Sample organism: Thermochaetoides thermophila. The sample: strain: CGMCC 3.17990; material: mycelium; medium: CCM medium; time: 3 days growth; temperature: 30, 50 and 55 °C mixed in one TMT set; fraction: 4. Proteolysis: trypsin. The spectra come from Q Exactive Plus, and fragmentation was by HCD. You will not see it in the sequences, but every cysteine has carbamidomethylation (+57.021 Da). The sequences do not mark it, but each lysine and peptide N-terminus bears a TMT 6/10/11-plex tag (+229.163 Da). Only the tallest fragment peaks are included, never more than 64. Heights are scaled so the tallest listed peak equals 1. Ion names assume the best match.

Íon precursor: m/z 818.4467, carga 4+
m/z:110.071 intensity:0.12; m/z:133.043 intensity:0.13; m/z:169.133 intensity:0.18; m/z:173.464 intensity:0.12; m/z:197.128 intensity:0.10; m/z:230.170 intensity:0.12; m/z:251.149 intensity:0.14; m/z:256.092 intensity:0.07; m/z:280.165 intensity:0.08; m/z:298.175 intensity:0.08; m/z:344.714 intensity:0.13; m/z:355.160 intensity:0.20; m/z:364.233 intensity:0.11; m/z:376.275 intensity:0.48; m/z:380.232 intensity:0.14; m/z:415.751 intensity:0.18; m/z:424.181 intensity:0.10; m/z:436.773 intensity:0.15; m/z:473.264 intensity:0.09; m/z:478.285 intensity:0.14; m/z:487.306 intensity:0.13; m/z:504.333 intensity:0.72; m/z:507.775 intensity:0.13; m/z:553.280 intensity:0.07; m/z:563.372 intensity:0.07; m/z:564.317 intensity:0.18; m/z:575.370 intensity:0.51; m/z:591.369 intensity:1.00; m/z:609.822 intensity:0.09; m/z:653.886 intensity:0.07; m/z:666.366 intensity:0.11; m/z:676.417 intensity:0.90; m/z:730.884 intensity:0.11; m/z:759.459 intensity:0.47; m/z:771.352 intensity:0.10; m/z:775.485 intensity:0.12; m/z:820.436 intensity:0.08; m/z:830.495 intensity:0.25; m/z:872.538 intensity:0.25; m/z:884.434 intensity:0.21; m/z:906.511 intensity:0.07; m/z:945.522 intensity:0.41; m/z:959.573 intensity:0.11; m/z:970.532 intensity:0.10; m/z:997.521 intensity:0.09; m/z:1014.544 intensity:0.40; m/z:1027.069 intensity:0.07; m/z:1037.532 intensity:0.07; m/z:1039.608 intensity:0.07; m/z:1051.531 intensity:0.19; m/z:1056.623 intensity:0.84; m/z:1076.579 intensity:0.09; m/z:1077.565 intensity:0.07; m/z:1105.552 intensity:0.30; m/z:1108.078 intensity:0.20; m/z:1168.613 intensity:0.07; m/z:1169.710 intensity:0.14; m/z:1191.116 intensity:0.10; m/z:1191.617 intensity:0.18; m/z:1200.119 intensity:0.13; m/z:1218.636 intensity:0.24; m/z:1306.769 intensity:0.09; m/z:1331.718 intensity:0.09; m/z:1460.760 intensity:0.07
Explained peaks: y1+ (376.275), y2+ (504.333), y3+ (575.370), y4+ (676.417), y5+ (775.485), y6+ (872.538), y6++ (436.773), y7+ (959.573), y8+ (1056.623), y9+ (1169.710), y10+ (1306.769), y10++ (653.886), y15++ (970.532), y16++ (1027.069), b2+ (478.285), b3+ (591.369), b5+ (759.459), b6+ (830.495), b7+ (945.522), b8+ (1105.552), b9+ (1218.636), b10+ (1331.718), b11+ (1460.760), b16++ (1051.531), b17++ (1108.078), b19++ (1200.119), y2-NH3+ (487.306), b19-H2O++ (1191.116), a3+ (563.372), a8+ (1077.565), PV-CO internal (169.133), PV internal (197.128), LH internal (251.149), LPS-H2O internal (280.165), LPS internal (298.175), PAAD internal (355.160), ILH internal (364.233), imm. H (110.071), imm. C(cam) (133.043), cleaved tag (230.170), b19-H2O++ M+1 (1191.617)
Likeliest peptide: TFLPAADCLLEMM[+15.9949]ILHLPSPVTAQK
Est. probability: 55%
Lower-ranked matches: TFLPAADCLLEM[+15.9949]MILHLPSPVTAQK, 45%
Positional isomers that this scan does not fully resolve.
Protein: Elongation factor 2 (CTHT_0033570, G0S5T7); Location: 328-352; Organism: Chaetomium thermophilum; Measured neutral mass: 3269.758 Da